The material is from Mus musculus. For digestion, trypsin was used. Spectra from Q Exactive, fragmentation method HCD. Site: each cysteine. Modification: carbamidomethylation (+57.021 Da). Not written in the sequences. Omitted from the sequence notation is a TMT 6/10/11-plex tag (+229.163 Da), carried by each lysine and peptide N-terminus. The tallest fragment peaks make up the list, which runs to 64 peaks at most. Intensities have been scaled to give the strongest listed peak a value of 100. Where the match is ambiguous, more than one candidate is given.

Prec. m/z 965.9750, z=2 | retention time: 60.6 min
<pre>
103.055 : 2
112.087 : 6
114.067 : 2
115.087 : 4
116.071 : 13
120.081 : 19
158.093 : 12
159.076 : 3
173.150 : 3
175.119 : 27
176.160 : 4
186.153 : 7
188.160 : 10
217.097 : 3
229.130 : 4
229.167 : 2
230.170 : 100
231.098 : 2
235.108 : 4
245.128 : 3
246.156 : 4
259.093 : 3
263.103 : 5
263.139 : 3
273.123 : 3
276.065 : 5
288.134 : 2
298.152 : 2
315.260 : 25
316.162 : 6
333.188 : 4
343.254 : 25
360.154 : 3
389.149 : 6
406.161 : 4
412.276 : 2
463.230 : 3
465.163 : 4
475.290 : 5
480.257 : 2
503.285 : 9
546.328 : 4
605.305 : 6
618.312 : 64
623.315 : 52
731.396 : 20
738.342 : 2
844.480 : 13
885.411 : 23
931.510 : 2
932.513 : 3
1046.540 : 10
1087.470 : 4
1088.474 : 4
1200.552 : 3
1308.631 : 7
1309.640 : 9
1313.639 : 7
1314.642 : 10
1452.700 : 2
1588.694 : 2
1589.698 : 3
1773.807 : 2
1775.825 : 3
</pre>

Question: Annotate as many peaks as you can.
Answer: 112.087 is immonium R-NH3; 120.081 is immonium F; 158.093 is y1-NH3; 159.076 is int(SA); 175.119 is y1; 217.097 is int(FS-H2O); 229.130 is y2-NH3; 230.170 is cleaved tag; 231.098 is int(DE(+14.02)-CO); 235.108 is int(FS); 246.156 is y2; 259.093 is int(DE(+14.02)); 263.103 is int(DF); 276.065 is int(CD); 315.260 is a1; 316.162 is y3-NH3; 333.188 is y3; 343.254 is b1; 389.149 is int(CDL); 406.161 is int(FDE(+14.02)); 463.230 is y4-NH3; 465.163 is int(SDFD); 475.290 is a2; 480.257 is y4; 503.285 is b2; 605.305 is y5-H2O; 618.312 is b3; 623.315 is y5; 731.396 is b4; 738.342 is y6; 844.480 is b5; 885.411 is y7; 931.510 is b6; 932.513 is b6 isotope; 1046.540 is b7; 1087.470 is y9; 1088.474 is y9 isotope; 1200.552 is y10; 1308.631 is b9; 1309.640 is b9 isotope; 1313.639 is y11; 1314.642 is y11 isotope; 1588.694 is y13; 1589.698 is y13 isotope

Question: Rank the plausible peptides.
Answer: ICDLLSDFDE(+14.02)FSAR
Confidence: probable
Competing matches: n/a

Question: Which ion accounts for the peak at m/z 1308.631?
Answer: m/z 1308.631: b9, the first 9 residues (ICDLLSDFD), charge 1+.

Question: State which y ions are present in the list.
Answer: y1, y2, y3, y4, y5, y6, y7, y9, y10, y11 and y13.

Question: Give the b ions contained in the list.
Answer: b1, b2, b3, b4, b5, b6, b7 and b9.